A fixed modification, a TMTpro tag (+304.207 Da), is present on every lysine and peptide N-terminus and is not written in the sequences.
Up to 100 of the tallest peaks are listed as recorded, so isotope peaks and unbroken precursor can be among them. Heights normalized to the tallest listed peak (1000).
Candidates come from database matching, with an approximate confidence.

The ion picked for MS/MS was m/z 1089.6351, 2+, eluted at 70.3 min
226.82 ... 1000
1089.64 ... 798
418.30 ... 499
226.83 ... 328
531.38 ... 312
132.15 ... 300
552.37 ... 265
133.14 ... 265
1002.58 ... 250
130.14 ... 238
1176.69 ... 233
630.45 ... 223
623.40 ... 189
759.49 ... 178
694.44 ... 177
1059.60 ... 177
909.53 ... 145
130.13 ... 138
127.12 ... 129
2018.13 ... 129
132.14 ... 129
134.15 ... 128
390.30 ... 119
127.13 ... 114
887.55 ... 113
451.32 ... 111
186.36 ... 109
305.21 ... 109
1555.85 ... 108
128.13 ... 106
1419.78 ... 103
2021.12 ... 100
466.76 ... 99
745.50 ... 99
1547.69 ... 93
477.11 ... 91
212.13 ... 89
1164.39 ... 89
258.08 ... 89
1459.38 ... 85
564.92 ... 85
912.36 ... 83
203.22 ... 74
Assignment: IIVEGAN[Deamidated]GPITNAATK (confidence 99%)
Formula: C84[13C]14H166N20[15N]4O30; Calculated mass: 2177.2553 Da; Mass error: +0.2 ppm; Intensity explained: 68%; Bonds covered: 12 of 15; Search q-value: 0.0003; Species: Bdellovibrio bacteriovorus; Order taken from the database: G5-A6, P9-I10, T11-N12
Assigned peaks:
127.12  reporter
127.13  reporter
128.13  reporter
130.13  reporter
130.14  reporter
132.14  reporter
132.15  reporter
133.14  reporter
134.15  reporter
305.21  whole tag
390.30  a1
418.30  b1
451.32  y1
531.38  b2
552.37  y2
623.40  y3
630.45  b3
694.44  y4
759.49  b4
887.55  b6
909.53  y6
1002.58  b7
1059.60  b8
1089.64  precursor++
1176.69  y9
1419.78  y12
1555.85  b13

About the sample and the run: Peptides were generated by digestion with trypsin. Acquisition instrument: Orbitrap Fusion Lumos.